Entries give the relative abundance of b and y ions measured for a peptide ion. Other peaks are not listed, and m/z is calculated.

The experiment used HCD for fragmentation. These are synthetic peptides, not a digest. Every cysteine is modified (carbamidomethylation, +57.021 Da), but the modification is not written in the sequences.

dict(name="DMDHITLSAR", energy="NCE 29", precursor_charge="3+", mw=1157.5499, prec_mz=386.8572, x=[333.1881, 547.3198, 446.2722, 660.4039, 175.1190, 499.1606, 246.1561, 399.2350, 456.7485, 612.2446, 713.2923, 522.2687, 247.0747, 167.0977, 797.4628], i=[999, 719, 529, 500, 330, 200, 160, 140, 140, 100, 80, 40, 30, 20, 20], ion=["y3", "y5", "y4", "y6", "y1", "b4", "y2", "y7++", "y8++", "b5", "b6", "y9++", "b2", "y3++", "y7"])

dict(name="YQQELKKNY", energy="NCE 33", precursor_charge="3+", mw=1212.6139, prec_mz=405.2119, x=[516.7773, 424.2191, 552.3140, 182.0812, 296.1241, 292.1292, 665.3981, 333.2027, 794.4407, 525.7825, 461.7533, 420.1878, 549.2303, 397.7240], i=[999, 777, 666, 577, 422, 355, 311, 266, 244, 178, 155, 111, 89, 67], ion=["b8++", "y3", "y4", "y1", "y2", "b2", "y5", "y5++", "y6", "y8++", "y7++", "b3", "b4", "y6++"])

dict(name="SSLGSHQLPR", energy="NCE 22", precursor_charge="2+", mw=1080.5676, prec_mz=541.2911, x=[454.2591, 397.7170, 272.1717, 794.4268, 810.4105, 650.3733, 497.7751, 385.2558, 697.3264, 569.2678, 737.4053, 175.0713, 325.6903, 345.1768, 369.2063, 907.5108, 432.2089, 175.1190, 288.1554], i=[999, 529, 490, 440, 300, 280, 240, 230, 180, 160, 150, 100, 100, 90, 90, 90, 60, 50, 30], ion=["y8++", "y7++", "y2", "y7", "b8", "y5", "y9++", "y3", "b7", "b6", "y6", "b2", "y5++", "b4", "y6++", "y8", "b5", "y1", "b3"])

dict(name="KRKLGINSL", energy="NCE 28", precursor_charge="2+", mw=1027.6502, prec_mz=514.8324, x=[449.2851, 405.7690, 696.4879, 219.1339, 810.5308, 333.1768, 526.3824, 348.7476, 450.7849, 744.4614, 413.2983, 583.4039, 900.5625, 285.2033, 132.1019, 503.2824, 897.5629], i=[999, 669, 340, 220, 220, 120, 110, 90, 70, 70, 60, 60, 50, 40, 30, 20, 20], ion=["b8++", "b7++", "b6", "y2", "b7", "y3", "b4", "b6++", "y8++", "y7", "b3", "b5", "y8", "b2", "y1", "y5", "b8"])

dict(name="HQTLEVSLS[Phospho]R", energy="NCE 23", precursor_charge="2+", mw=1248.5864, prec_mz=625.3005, x=[266.1248, 984.4761, 556.7710, 609.2991, 708.3675, 542.2334, 367.1725, 641.3018, 1112.5348, 175.1190, 342.1173, 770.3444, 480.2565], i=[999, 739, 220, 200, 160, 150, 140, 120, 120, 110, 100, 80, 70], ion=["b2", "y8", "y9++", "b5", "b6", "y4", "b3", "y5", "y9", "y1", "y2", "y6", "b4"])

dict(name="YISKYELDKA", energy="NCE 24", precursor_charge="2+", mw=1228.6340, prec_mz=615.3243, x=[953.4938, 277.1547, 477.2505, 218.1499, 1012.4986, 738.3668, 570.8004, 533.7926, 333.1768, 446.2609, 364.1867, 866.4618, 897.4716, 784.3876, 575.3035, 655.3450, 492.2816, 1066.5779, 433.7346], i=[999, 559, 500, 310, 310, 240, 220, 180, 110, 110, 100, 100, 100, 90, 70, 60, 50, 50, 20], ion=["y8", "b2", "y8++", "y2", "b8", "y6", "b9++", "y9++", "y3", "y4", "b3", "y7", "b7", "b6", "y5", "b5", "b4", "y9", "y7++"])

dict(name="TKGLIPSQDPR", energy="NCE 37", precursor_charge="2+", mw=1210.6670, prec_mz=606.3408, x=[272.1717, 699.3420, 982.5316, 175.1190, 230.1499, 400.2554, 812.4261, 513.3395, 287.1714, 925.5101, 940.5098, 602.2892], i=[999, 310, 150, 100, 70, 60, 60, 50, 30, 20, 20, 10], ion=["y2", "y6", "y9", "y1", "b2", "b4", "y7", "b5", "b3", "y8", "b9", "y5"])

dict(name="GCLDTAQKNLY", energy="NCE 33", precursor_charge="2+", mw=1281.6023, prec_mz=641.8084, x=[218.0594, 182.0812, 988.4517, 537.3031, 295.1652, 331.1435, 952.4734, 446.1704, 736.3988, 746.3138, 837.4465, 618.2552, 665.3617, 874.4088, 1065.5575, 1101.5358, 547.2181, 551.2715, 494.7295, 409.2082, 613.2977], i=[999, 300, 270, 250, 110, 110, 110, 80, 80, 80, 80, 70, 70, 60, 60, 60, 50, 40, 30, 20, 10], ion=["b2", "y1", "b9", "y4", "y2", "b3", "y8", "b4", "y6", "b7", "y7", "b6", "y5", "b8", "y9", "b10", "b5", "b10++", "b9++", "y3", "y10++"])